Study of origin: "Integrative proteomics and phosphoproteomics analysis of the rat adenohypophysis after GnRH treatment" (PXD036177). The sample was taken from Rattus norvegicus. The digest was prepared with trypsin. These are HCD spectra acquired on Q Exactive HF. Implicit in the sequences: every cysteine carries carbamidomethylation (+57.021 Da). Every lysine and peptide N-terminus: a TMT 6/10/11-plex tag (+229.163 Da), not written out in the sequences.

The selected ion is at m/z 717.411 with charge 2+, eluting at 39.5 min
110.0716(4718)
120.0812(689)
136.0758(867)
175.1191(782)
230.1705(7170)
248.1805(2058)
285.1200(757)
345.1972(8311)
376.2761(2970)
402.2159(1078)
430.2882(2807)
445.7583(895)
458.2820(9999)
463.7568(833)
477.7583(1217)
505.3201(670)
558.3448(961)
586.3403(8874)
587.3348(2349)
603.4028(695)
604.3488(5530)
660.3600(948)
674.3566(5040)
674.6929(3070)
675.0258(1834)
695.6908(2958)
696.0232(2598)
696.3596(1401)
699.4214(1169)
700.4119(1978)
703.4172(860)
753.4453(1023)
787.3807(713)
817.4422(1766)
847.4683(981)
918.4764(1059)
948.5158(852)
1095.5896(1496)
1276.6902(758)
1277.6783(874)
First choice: DADERIEK (confidence 0.50)
Observed mass: 1432.807 Da
Peak identities:
376.2761 → y1
505.3201 → y2
345.1972 → b1
230.1705 → intact tag